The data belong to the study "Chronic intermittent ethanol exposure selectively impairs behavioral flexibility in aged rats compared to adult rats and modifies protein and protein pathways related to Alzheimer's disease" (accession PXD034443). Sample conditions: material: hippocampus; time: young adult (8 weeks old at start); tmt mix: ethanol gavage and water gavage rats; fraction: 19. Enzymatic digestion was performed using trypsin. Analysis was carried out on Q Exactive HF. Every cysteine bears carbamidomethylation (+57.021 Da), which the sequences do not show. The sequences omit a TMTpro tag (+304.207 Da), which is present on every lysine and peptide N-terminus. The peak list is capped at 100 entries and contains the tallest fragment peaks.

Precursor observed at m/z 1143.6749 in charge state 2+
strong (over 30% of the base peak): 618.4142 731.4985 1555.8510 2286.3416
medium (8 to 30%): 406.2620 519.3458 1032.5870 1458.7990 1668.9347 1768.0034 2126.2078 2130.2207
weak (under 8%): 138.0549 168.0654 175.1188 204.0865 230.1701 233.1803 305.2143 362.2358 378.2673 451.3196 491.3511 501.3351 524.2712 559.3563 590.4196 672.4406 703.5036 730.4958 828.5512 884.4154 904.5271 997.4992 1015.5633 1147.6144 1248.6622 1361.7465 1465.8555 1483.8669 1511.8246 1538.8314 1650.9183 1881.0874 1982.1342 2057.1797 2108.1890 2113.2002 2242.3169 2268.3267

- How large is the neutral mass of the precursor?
  2285.335 Da, obtained as 2 × (m/z − 1.00728).

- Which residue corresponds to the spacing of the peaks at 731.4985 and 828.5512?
  Observed 97.0527, residue mass 97.0528, matched to proline (P).

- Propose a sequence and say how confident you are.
  TIVLPPLTDQTMIGTLLR (confidence 99%)

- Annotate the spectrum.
  y1 at 175.12 | whole tag at 305.21 | a1 at 378.27 | b1 at 406.26 | a2 at 491.35 | b2-H2O at 501.34 | b2 at 519.35 | int(PPLTD) at 524.27 | y5 at 559.36 | a3 at 590.42 | b3 at 618.41 | y6 at 672.44 | a4 at 703.50 | b4 at 731.50 | b5 at 828.55 | y8 at 904.53 | y9-NH3 at 1015.56 | y9 at 1032.59 | y10 at 1147.61 | y11 at 1248.66 | y12 at 1361.75 | y13 at 1458.80 | b11-H2O at 1465.86 | b11 at 1483.87 | y14-NH3 at 1538.83 | y14 at 1555.85 | y15-H2O at 1650.92 | y15 at 1668.93 | y16 at 1768.00 | y17 at 1881.09 | b16-NH3 at 1982.13 | parent at 2286.34

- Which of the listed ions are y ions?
  y1, y5, y6, y8, y9, y10, y11, y12, y13, y14, y15, y16 and y17.

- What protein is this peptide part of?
  Protein unc-13 homolog A (Unc13a, Q62768), residues 1402 to 1419.